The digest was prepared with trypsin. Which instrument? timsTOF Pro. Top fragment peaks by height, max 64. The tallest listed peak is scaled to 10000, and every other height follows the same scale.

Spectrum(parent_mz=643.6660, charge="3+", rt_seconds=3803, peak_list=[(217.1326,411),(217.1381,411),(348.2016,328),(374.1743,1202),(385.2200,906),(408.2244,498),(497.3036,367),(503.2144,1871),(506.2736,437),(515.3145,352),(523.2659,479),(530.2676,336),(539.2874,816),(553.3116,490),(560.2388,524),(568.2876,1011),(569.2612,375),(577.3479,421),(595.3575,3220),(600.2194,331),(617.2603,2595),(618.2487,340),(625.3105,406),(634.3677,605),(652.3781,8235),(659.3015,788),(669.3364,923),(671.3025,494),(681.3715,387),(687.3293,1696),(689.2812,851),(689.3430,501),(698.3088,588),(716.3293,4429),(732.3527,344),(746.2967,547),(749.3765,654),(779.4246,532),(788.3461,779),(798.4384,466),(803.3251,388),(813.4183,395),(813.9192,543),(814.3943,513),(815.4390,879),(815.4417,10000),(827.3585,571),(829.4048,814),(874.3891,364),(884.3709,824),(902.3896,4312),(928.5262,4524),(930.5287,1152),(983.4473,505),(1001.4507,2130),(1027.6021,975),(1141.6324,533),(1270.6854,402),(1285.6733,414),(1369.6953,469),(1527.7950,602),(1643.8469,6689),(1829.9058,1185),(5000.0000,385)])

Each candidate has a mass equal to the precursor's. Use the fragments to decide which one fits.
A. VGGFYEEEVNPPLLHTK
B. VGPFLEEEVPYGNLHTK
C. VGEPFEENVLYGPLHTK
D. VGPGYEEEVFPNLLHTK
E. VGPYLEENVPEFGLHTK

Answer: C
Ion types: b and y; matched: 2 for A, 2 for B, 15 for C, 2 for D and 2 for E.

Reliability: near certain
Explained peaks: 385.2200 -> y3, 595.3575 -> y5, 652.3781 -> y6, 815.4417 -> y7, 408.2244 -> y7++, 928.5262 -> y8, 1027.6021 -> y9, 1141.6324 -> y10, 1270.6854 -> y11, 1643.8469 -> y14, 1829.9058 -> y16, 659.3015 -> b6, 788.3461 -> b7, 902.3896 -> b8, 1001.4507 -> b9, 577.3479 -> y5-H2O, 634.3677 -> y6-H2O, 813.4183 -> y14-H2O++, 813.9192 -> y14-NH3++, 884.3709 -> b8-H2O, 983.4473 -> b9-H2O, 874.3891 -> a8, 348.2016 -> int. PLH, 374.1743 -> int. EPF, 503.2144 -> int. EPFE, 617.2603 -> int. PFEEN, 716.3293 -> int. PFEENV